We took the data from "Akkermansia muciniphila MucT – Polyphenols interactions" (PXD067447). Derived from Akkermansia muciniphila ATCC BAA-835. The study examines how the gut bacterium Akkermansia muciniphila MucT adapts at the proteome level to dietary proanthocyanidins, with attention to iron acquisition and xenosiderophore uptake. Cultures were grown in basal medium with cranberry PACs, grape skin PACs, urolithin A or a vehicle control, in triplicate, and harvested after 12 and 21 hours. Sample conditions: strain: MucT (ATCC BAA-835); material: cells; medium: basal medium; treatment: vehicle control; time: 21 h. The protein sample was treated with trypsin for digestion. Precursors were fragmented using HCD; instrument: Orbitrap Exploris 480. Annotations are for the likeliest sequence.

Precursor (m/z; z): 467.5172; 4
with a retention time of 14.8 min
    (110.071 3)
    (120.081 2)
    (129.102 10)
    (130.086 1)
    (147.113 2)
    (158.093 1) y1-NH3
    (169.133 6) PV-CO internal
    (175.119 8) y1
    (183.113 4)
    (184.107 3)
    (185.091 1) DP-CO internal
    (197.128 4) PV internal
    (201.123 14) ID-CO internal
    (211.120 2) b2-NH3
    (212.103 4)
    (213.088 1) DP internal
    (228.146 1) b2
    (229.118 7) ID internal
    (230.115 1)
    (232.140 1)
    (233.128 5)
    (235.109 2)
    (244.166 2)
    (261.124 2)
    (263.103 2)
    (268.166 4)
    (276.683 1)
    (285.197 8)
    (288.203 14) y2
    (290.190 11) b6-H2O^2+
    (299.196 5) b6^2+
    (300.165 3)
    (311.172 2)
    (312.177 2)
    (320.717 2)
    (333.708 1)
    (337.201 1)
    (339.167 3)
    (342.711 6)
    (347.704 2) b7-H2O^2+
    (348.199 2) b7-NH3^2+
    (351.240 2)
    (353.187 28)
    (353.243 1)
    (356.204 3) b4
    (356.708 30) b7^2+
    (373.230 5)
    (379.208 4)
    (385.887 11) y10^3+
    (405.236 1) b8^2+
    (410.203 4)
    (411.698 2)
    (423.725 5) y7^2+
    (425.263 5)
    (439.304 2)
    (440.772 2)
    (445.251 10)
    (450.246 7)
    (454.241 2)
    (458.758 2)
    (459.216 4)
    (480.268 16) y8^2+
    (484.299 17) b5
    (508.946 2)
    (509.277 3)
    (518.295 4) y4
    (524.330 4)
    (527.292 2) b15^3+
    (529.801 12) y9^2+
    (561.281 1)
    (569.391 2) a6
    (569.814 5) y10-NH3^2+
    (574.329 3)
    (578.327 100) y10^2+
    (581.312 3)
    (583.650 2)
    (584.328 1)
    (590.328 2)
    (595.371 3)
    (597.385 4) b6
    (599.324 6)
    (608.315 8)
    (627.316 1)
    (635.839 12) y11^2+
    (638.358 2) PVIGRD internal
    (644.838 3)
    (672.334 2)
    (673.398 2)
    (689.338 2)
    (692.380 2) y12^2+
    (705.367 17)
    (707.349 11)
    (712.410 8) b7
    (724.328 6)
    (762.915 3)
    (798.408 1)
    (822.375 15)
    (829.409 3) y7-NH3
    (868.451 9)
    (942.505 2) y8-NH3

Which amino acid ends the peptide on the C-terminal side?
R, arginine.

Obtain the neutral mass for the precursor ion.
It comes to 1866.040 Da, via (m/z − 1.00728) × 4.

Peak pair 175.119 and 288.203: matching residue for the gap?
A gap of 113.084 fits leucine or isoleucine (L/I), residue mass 113.084.

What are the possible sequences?
1. ARAGKIDPVIGRDTEIR	99%